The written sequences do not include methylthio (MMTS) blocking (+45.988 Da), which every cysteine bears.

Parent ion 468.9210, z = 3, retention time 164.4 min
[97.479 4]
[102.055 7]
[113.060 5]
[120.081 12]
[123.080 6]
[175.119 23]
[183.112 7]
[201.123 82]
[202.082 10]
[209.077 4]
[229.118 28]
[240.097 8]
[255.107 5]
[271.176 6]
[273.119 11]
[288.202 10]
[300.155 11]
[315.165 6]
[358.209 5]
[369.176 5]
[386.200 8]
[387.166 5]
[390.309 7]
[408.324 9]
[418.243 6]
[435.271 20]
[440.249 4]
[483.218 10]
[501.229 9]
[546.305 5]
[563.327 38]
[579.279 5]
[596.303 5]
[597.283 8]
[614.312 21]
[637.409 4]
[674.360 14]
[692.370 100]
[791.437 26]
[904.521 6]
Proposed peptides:
#1 DLASNLVEQFLR [99%]
Mods: none
Molecular formula: C62H101N17O20
Theoretical neutral mass: 1403.7409 Da
Precursor error: +0.2 ppm
Explained intensity: 87%
Cleavages seen: 9 of 11
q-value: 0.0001
Source protein: Importin beta SMX1 (SXM1, Q04175)
Organism: Saccharomyces cerevisiae
Residues the ladder does not order: D1-L2, S4-N5
Labelled peaks:
[97.479 4] <?>
[102.055 7] <imm(E)>
[113.060 5] <?>
[120.081 12] <imm(F)>
[123.080 6] <?>
[175.119 23] <y1>
[183.112 7] <?>
[201.123 82] <a2>
[202.082 10] <int(SN)>
[209.077 4] <?>
[229.118 28] <b2>
[240.097 8] <?>
[255.107 5] <int(ASN-H2O)>
[271.176 6] <y2-NH3>
[273.119 11] <int(ASN)>
[288.202 10] <y2>
[300.155 11] <b3>
[315.165 6] <int(SNL)>
[358.209 5] <?>
[369.176 5] <b4-H2O>
[386.200 8] <int(LASN)>
[387.166 5] <?>
[390.309 7] <?>
[408.324 9] <?>
[418.243 6] <y3-NH3>
[435.271 20] <y3>
[440.249 4] <?>
[483.218 10] <b5-H2O>
[501.229 9] <b5>
[546.305 5] <y4-NH3>
[563.327 38] <y4>
[579.279 5] <?>
[596.303 5] <b6-H2O>
[597.283 8] <b6-NH3>
[614.312 21] <b6>
[637.409 4] <?>
[674.360 14] <y5-H2O>
[692.370 100] <y5>
[791.437 26] <y6>
[904.521 6] <y7>

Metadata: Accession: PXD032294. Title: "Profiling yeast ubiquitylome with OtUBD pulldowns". The analysed material came from Saccharomyces cerevisiae. Sample conditions: material: whole cell lysate, affinity pulldown eluate; medium: YPD; time: mid-exponential phase. Cleaved with trypsin. MS used: Q Exactive.